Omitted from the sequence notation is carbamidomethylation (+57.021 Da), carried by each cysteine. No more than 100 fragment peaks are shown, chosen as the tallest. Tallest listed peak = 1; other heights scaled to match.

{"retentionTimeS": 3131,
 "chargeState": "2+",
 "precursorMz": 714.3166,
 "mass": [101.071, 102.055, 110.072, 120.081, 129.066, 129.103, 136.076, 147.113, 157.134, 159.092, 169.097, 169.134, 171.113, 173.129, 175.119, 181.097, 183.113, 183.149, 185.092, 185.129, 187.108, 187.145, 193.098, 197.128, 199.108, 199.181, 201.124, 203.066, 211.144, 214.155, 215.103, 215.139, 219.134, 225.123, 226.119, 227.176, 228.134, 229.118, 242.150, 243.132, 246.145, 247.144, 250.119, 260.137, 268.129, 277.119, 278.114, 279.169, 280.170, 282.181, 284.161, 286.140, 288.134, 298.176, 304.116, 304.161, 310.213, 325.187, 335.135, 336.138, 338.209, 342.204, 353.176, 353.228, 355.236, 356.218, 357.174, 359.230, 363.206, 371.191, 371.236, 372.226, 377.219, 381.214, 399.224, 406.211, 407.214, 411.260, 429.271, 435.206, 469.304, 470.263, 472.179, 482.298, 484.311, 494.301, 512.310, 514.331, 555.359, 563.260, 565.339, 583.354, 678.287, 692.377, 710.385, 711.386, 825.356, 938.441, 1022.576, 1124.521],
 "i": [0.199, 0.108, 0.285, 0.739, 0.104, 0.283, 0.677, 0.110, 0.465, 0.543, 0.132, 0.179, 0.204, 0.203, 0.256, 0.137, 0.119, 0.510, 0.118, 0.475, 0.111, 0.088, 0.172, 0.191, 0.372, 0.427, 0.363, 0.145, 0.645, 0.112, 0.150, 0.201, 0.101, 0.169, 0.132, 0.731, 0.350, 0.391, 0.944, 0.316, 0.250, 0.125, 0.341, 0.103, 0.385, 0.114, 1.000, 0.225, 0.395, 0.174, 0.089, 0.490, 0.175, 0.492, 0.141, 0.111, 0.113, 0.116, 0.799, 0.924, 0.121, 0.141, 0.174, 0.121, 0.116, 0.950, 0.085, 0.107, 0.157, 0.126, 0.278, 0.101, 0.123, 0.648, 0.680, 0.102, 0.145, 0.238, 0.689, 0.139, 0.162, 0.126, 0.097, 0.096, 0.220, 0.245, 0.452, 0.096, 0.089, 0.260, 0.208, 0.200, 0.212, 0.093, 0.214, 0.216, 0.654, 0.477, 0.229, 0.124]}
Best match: SDTWLFDCVER 90%
Mods: only the fixed ones; Chemical formula: C62H90N16O21S; Error: -0.0 ppm; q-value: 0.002; Source protein: Kelch repeat-containing protein 3 (KEL3, Q08979); Observed mass: 1426.619 Da
Matched peaks:
175.119	y1
304.161	y2
563.260	y4
678.287	y5
825.356	y6
938.441	y7
1124.521	y8
203.066	b2
304.116	b3
472.179	b4-H2O
102.055	E immonium
120.081	F immonium
159.092	W immonium

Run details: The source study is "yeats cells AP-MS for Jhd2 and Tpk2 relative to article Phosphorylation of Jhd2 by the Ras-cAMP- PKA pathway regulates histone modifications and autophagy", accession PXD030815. Sample origin: Saccharomyces cerevisiae. Sample details: material: affinity-purified protein complexes from cell lysate; medium: YPD rich medium; time: grown to OD600 1.0; extract: anti-FLAG or IgG bead affinity purification, on-bead trypsin digest. The digest was prepared with trypsin. How were the spectra acquired? On Q Exactive HF, using HCD.